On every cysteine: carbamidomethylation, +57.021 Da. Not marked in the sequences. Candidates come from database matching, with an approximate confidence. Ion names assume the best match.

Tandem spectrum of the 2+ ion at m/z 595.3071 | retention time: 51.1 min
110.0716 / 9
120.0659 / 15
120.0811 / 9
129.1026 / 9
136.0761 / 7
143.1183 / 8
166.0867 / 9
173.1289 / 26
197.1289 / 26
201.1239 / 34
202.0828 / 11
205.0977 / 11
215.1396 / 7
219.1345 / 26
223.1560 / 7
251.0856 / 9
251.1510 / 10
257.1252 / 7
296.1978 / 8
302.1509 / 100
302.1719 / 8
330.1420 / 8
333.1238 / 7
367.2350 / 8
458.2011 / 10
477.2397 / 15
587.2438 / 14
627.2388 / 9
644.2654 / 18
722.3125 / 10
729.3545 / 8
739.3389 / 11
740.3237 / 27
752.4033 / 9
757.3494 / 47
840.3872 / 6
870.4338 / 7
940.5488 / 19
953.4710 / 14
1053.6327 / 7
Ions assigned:
y1 120.07
internal IT-H2O 197.13
y2-H2O 201.12
b2 202.08
internal IT 215.14
y2 219.13
internal QQ 257.13
y3-H2O 302.17
b3 330.14
b4 458.20
b5 587.24
b6-NH3 627.24
b6 644.27
a7 729.35
b7-H2O 739.34
b7-NH3 740.32
b7 757.35
b8 870.43
b9-H2O 953.47
ID: SNQQEGIITVT
Assignment confidence: 99%
Alternatives: none in contention
Precursor error: +0.9 ppm; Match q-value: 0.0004; From protein: Pro-epidermal growth factor (EGF, P01133); Location: 133-143; Taxon: Homo sapiens; Order not fixed by the main ion series: S1-N2

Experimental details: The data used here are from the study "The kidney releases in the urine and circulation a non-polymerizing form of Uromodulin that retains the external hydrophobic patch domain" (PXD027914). In terms of species, the sample is from Homo sapiens. Experimental condition: method: Orbitrap Fusion Lumos, chymotrypsin digest, EThcD. Peptides were generated by digestion with chymotrypsin. Method used for fragmentation: HCD.